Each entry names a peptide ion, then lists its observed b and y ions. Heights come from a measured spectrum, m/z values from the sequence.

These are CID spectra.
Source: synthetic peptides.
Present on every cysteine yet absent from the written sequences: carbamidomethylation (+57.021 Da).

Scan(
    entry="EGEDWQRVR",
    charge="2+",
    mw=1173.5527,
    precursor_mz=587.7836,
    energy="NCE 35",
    Mz=np.array([175.119,187.071,274.187,279.677,316.114,372.717,430.230,430.288,431.141,451.194,494.752,500.728,523.262,558.347,617.220,744.426,745.279,859.453,901.380,988.496,1000.448,1045.517]),
    i=np.array([10,2,5,2,3,100,24,24,5,3,7,6,53,20,1,6,4,2,5,1,13,4]),
    label=["y1","b2","y2","y4(2+)","b3","y5(2+)","y6(2+)","y3","b4","b7(2+)","y7(2+)","b8(2+)","y8(2+)","y4","b5","y5","b6","y6","b7","y7","b8","y8"]
)

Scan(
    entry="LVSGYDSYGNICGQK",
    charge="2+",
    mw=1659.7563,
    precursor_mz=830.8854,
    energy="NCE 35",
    Mz=np.array([275.171,300.192,332.193,357.213,470.221,492.223,513.737,520.277,571.251,605.308,635.304,652.782,719.350,722.336,776.372,885.399,939.435,942.420,1026.467,1056.463,1141.494,1169.547,1304.558,1329.578,1361.579,1386.599,1448.611,1514.658,1547.679]),
    i=np.array([1,3,14,1,1,52,1,9,2,18,16,5,20,8,100,16,43,6,57,5,64,19,11,9,15,1,28,6,1]),
    label=["y2","b3","y3","b4","y8(2+)","y4","y9(2+)","b5","y10(2+)","y5","b6","y11(2+)","y6","b7","y7","b8","y8","b9","y9","b10","y10","b11","y11","b12","y12","b13","y13","b14","y14"]
)

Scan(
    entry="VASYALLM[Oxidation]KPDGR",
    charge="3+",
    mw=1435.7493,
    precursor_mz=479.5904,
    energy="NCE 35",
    Mz=np.array([171.113,175.119,222.614,232.140,258.145,286.661,347.167,360.179,421.208,444.220,492.245,497.276,508.781,545.802,572.315,590.313,603.315,605.329,631.826,633.829,669.348,718.413,719.350,865.449,993.544,1016.556]),
    i=np.array([11,1,1,4,3,1,1,2,2,3,1,1,16,1,1,9,4,2,1,100,13,1,1,1,1,1]),
    label=["b2","y1","y4(2+)","y2","b3","y5(2+)","y3","y6(2+)","b4","y4","b5","b9(2+)","y9(2+)","b10(2+)","y5","y10(2+)","b11(2+)","b6","b12(2+)","y11(2+)","y12(2+)","b7","y6","b8","b9","y9"]
)

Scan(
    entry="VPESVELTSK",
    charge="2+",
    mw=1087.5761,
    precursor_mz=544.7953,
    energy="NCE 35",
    Mz=np.array([197.128,234.145,326.171,335.193,338.697,382.213,413.203,446.735,448.277,495.261,512.271,577.319,641.314,676.388,754.398,763.420,855.446,892.462,942.478,989.515]),
    i=np.array([3,1,2,2,1,1,1,1,3,100,1,4,2,3,1,9,1,14,1,5]),
    label=["b2","y2","b3","y3","y6(2+)","y7(2+)","b4","y8(2+)","y4","y9(2+)","b5","y5","b6","y6","b7","y7","b8","y8","b9","y9"]
)

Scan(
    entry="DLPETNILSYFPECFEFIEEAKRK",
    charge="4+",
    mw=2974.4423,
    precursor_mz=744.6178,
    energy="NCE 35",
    Mz=np.array([229.118,251.677,291.843,303.214,316.198,326.171,431.309,455.214,486.247,502.346,529.261,556.261,561.612,575.317,610.635,631.389,664.989,670.304,694.000,728.866,731.694,760.431,769.389,783.388,793.388,807.403,841.086,841.914,873.515,884.100,896.472,915.448,943.786,954.146,983.504,996.980,1020.584,1040.496,1097.038,1146.568,1149.626,1153.580,1261.125,1293.636,1296.695,1337.125]),
    i=np.array([2,1,1,1,1,1,1,1,1,1,1,2,21,1,7,1,5,1,5,1,3,1,1,6,2,1,1,100,1,2,3,24,1,1,2,12,1,38,3,5,1,1,1,1,1,1]),
    label=["b2","y4(2+)","y7(3+)","y2","y5(2+)","b3","y3","b4","y11(3+)","y4","y12(3+)","b5","y13(3+)","y9(2+)","y14(3+)","y5","y15(3+)","b6","y16(3+)","y11(2+)","y17(3+)","y6","y18(3+)","b7","y12(2+)","y19(3+)","y20(3+)","y13(2+)","y7","y21(3+)","b8","y14(2+)","b23(3+)","y23(3+)","b9","y15(2+)","y8","y16(2+)","y17(2+)","b10","y9","y18(2+)","y20(2+)","b11","y10","b22(2+)"]
)

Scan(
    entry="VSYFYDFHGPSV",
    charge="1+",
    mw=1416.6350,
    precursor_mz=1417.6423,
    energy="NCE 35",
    Mz=np.array([496.251,497.239,643.320,660.303,758.347,775.330,921.410,922.398,1059.457,1068.479,1116.479,1231.542,1300.563,1318.574]),
    i=np.array([49,27,42,7,22,8,19,40,94,10,100,4,12,5]),
    label=["y5","b4","y6","b5","y7","b6","y8","b7","b8","y9","b9","y10","b11","y11"]
)

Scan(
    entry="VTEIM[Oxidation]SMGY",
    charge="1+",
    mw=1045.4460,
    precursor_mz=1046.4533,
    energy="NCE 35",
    Mz=np.array([330.166,370.143,443.250,457.175,590.285,604.211,677.317,717.295,808.358,846.337,865.379,947.385]),
    i=np.array([3,1,5,2,33,25,20,17,100,8,50,2]),
    label=["b3","y3","b4","y4","b5","y5","b6","y6","b7","y7","b8","y8"]
)

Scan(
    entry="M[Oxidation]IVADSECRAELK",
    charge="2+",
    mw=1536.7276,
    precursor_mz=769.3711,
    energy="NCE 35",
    Mz=np.array([260.197,261.127,360.195,388.708,389.239,431.232,453.229,460.277,496.745,539.736,546.259,575.255,589.777,616.378,633.291,639.311,639.776,696.318,776.408,905.451,922.365,992.483,1078.466,1107.510,1149.503,1178.547,1277.615,1278.545,1390.699,1391.629]),
    i=np.array([25,14,35,1,4,4,1,5,12,3,26,3,14,8,2,35,29,13,10,7,1,100,7,28,9,46,26,70,1,23]),
    label=["y2","b2","b3","y6(2+)","y3","b4","y7(2+)","y4","y8(2+)","b9(2+)","b5","b10(2+)","y10(2+)","y5","b6","y11(2+)","b11(2+)","b12(2+)","y6","y7","b8","y8","b9","y9","b10","y10","y11","b11","y12","b12"]
)

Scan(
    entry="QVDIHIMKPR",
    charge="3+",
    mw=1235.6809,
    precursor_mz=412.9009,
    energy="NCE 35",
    Mz=np.array([175.119,228.134,266.157,272.172,297.156,322.699,343.161,353.698,391.229,400.267,447.771,456.245,483.265,505.284,531.307,554.818,593.304,644.391,706.388,781.450]),
    i=np.array([3,4,6,7,1,30,4,3,53,21,100,2,3,73,20,8,1,7,1,1]),
    label=["y1","b2","y4(2+)","y2","b5(2+)","y5(2+)","b3","b6(2+)","y6(2+)","y3","y7(2+)","b4","b8(2+)","y8(2+)","y4","y9(2+)","b5","y5","b6","y6"]
)

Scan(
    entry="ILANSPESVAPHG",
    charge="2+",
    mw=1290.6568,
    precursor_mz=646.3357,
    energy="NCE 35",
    Mz=np.array([213.098,227.175,284.148,298.213,310.151,381.188,397.196,412.255,440.712,480.257,497.733,499.287,533.252,567.289,589.794,596.340,608.820,696.331,725.383,793.384,812.415,880.416,911.483,982.520,994.459,1065.496,1079.573,1178.580]),
    i=np.array([15,15,1,9,14,45,5,7,4,5,2,18,20,10,17,1,9,3,3,100,1,31,32,10,30,54,1,1]),
    label=["y2","b2","y6(2+)","b3","y3","y4","y8(2+)","b4","y9(2+)","y5","y10(2+)","b5","y11(2+)","y6","y12(2+)","b6","b12(2+)","y7","b7","y8","b8","y9","b9","b10","y10","y11","b11","y12"]
)

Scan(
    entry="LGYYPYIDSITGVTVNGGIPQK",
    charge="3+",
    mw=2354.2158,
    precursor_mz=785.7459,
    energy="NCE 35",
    Mz=np.array([243.158,275.171,300.179,334.176,357.201,372.224,457.259,485.308,497.239,535.304,542.330,585.828,594.292,599.351,642.370,685.886,713.394,743.399,870.440,881.473,913.510,929.999,985.467,1011.531,1012.579,1069.600,1072.499,1093.062,1121.573,1170.648,1185.583,1283.732,1286.630,1343.652,1442.720,1485.791,1543.768,1642.836,1813.901,1870.922,1984.006]),
    i=np.array([2,2,2,5,6,100,4,20,23,3,15,11,9,23,4,32,45,38,41,8,25,28,16,20,19,6,10,6,6,2,15,2,17,9,38,2,2,4,1,2,6]),
    label=["y4(2+)","y2","y6(2+)","b3","y7(2+)","y3","y9(2+)","y4","b4","y11(2+)","y5","y12(2+)","b5","y6","y13(2+)","y14(2+)","y7","y15(2+)","b7","y17(2+)","y9","y18(2+)","b8","y19(2+)","y10","y11","b9","y20(2+)","y21(2+)","y12","b10","y13","b11","b12","b13","y15","b14","b15","b17","b18","b19"]
)

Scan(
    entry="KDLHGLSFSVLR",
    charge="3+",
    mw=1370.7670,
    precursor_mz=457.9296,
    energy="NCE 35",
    Mz=np.array([175.119,179.110,194.139,237.655,244.129,247.640,276.150,288.203,311.190,332.692,354.706,357.213,376.208,387.271,411.248,449.743,474.303,493.259,494.272,508.288,542.793,551.294,564.830,599.335,621.372,622.343,664.378,708.404,751.410,821.488,878.509,898.478,985.510,1015.568,1084.579]),
    i=np.array([6,1,1,3,2,9,9,19,16,54,6,3,32,35,3,38,100,14,23,14,7,13,11,3,55,73,11,98,9,5,11,2,1,1,1]),
    label=["y1","b3(2+)","y3(2+)","y4(2+)","b2","b4(2+)","b5(2+)","y2","y5(2+)","b6(2+)","y6(2+)","b3","b7(2+)","y3","y7(2+)","b8(2+)","y4","b9(2+)","b4","y9(2+)","b10(2+)","b5","y10(2+)","b11(2+)","y5","y11(2+)","b6","y6","b7","y7","y8","b8","b9","y9","b10"]
)